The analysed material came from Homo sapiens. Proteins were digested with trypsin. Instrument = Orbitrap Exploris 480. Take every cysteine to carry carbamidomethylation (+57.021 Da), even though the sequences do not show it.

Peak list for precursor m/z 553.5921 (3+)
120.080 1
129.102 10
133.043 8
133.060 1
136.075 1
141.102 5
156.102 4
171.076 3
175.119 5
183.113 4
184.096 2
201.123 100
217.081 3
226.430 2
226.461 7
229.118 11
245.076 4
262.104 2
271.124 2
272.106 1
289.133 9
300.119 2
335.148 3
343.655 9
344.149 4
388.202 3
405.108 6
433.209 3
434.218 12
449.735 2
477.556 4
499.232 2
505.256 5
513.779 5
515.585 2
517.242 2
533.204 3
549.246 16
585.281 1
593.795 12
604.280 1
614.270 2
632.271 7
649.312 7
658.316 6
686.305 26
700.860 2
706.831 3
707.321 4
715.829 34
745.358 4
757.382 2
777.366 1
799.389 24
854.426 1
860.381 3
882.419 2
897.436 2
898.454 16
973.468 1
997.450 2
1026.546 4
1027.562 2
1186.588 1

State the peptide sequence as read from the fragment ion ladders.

The precursor sits at m/z 553.5921 with charge 3+, so the neutral mass is 1657.754 Da.

Stepping through the y ions from the C-terminus, beginning from water plus a proton (19.018):
y1 175.119: +156.101 = R
y2 335.148: +160.029 = C(+57.02)
y3 434.218: +99.070 = V
y4 549.246: +115.028 = D
y5 686.305: +137.059 = H
y6 799.389: +113.084 = L/I
y7 898.454: +99.065 = V
y8 1026.546: +128.092 = K
y9 1186.588: +160.042 = C(+57.02)
MH+ exceeds the last y ion by 472.17, corresponding to a gap that this step does not resolve

From a start of one proton (1.007), the b ions read from the N-terminal end:
b2 229.118: +228.111 = a gap that could be D + L/I, or E + V, or M + P
b3 344.149: +115.031 = D
b? 860.381: +516.232 = a gap that this step does not resolve
b? 973.468: +113.087 = L/I

Between the cleavages of b 344.149 and y 1186.588, by the precursor mass: 129.03 = E

Sequence with mass gaps: <gap 228.111>DECKVLHDVCR. I and L are not distinguished.

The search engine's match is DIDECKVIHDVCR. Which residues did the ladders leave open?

228.111 Da is DI, whose residues add up to 228.111.
The peptide's calculated mass is 1657.755 Da.

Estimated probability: 99%
Peak identities: Imm-C(cam) 133.043 | y_1 175.119 | a_2 201.123 | internal DE-CO 217.081 | b_2 229.118 | internal DE 245.076 | internal CK 289.133 | y_2 335.148 | y_5++ 343.655 | b_3 344.149 | internal CKV 388.202 | internal DEC 405.108 | y_3 434.218 | y_7++ 449.735 | y_11+++ 477.556 | y_8++ 513.779 | internal ECKV 517.242 | internal DECK 533.204 | y_4 549.246 | y_9-NH3++ 585.281 | y_9++ 593.795 | b_10-H2O++ 604.280 | y_10-H2O++ 649.312 | y_10++ 658.316 | y_5 686.305 | y_11-H2O++ 706.831 | y_11-NH3++ 707.321 | y_11++ 715.829 | y_6 799.389 | b_7 860.381 | y_7 898.454 | b_8 973.468 | y_8 1026.546 | y_9 1186.588